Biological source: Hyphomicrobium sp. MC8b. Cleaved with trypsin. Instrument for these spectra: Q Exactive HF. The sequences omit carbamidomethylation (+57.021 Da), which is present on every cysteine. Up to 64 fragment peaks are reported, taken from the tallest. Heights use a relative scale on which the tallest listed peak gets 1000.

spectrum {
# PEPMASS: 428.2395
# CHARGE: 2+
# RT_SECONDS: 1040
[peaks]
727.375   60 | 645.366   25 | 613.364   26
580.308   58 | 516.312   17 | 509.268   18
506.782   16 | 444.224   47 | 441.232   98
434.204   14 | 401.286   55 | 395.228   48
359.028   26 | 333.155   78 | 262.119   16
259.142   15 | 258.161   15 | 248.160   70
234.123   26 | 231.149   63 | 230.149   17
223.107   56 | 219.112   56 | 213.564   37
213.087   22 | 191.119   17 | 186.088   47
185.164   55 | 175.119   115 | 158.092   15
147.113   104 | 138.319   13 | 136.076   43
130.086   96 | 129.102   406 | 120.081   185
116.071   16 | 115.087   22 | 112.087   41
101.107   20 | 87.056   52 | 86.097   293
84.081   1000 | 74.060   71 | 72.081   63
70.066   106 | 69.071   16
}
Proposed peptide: KFANFTK
Estimated probability: 99%
Calculated monoisotopic mass: 854.4650 Da
Precursor error: -0.7 ppm
Share of listed intensity explained: 60%
Bonds covered: 6 of 6
Residues the ladder does not order: none
Assigned peaks: imm. K-NH3 84.081 | y1-H2O 129.102 | imm. F 120.081 | y1 147.113 | y1-NH3 130.086 | imm. T 74.060 | y2 248.160 | y6 727.375 | y5 580.308 | imm. N 87.056 | y3 395.228 | b4-NH3 444.224 | a1 101.107 | y4 509.268 | y2-H2O 230.149 | b2-NH3 259.142 | b2-H2O 258.161